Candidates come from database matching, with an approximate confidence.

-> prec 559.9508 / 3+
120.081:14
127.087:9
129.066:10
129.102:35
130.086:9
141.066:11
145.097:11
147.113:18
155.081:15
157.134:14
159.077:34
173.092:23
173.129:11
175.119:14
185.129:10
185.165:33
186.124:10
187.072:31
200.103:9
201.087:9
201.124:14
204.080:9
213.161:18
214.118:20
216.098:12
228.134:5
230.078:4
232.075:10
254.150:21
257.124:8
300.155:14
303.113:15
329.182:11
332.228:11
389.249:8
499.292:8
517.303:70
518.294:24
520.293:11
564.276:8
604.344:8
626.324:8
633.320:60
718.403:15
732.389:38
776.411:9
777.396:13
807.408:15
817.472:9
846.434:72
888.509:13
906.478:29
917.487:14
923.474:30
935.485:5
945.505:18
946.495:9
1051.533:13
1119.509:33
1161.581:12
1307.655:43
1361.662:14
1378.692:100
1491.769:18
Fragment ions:
* 1378.692 = y13+
* 1307.655 = y12+
* 129.102 = y1-H2O+
* 159.077 = a2+
* 187.072 = b2+
* 923.474 = y8+
* 1491.769 = y14+
* 147.113 = y1+
* 300.155 = b3+
* 120.081 = imm(F)
* 1361.662 = y13-NH3+
* 1051.533 = y9+
* 520.293 = y5+
* 332.228 = y3+
* 130.086 = y1-NH3+
* 200.103 = internal-AGA
* 776.411 = y7+
* 257.124 = internal-GAQ
ID: DAIAGAQQFQQGMGKK
Probability: 99%
Precursor mass error: +0.1 ppm
Bond coverage: 9 of 15
Species: Nematostella vectensis
Observed mass: 1676.831 Da
Stretches of unproven order: D1-A2, G5-Q7, G12-M13, G14-K15

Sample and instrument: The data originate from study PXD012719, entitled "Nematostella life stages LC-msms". Source organism: Nematostella vectensis. Digestion protease: trypsin. Source instrument: Q Exactive. Fragments with a clear isotope pattern were recalculated as singly charged ions.